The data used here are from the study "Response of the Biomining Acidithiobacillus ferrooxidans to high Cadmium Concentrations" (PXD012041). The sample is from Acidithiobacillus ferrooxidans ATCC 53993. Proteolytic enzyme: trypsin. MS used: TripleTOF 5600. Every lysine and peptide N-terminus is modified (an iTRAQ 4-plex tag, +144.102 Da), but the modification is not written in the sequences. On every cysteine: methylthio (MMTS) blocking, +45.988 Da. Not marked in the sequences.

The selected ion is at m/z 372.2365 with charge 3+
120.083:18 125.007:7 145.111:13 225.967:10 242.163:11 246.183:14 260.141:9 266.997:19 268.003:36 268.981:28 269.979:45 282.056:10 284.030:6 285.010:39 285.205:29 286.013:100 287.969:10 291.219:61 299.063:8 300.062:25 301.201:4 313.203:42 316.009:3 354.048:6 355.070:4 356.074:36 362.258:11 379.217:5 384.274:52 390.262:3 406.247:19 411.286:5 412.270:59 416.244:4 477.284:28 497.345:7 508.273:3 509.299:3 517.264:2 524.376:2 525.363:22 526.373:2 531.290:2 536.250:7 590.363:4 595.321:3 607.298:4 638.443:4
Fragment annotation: [(145.111, "whole tag"), (242.163, "b1"), (285.205, "a2"), (291.219, "y1"), (313.203, "b2"), (384.274, "a3"), (406.247, "y2"), (412.270, "b3"), (477.284, "y3"), (525.363, "b4"), (590.363, "y4"), (638.443, "b5")]
Ranked matches:
1) PAVLIADK, confident, 99%
Mods: only the fixed ones
Elemental formula: C46[13C]6H91N11[15N]2O13
Share of listed intensity explained: 41%
Protein: D-3-phosphoglycerate dehydrogenase (DN052_02495, A0A2W1K4Z2)
Residues: 2-9
Measured neutral mass: 1113.688 Da
Order taken from the database: none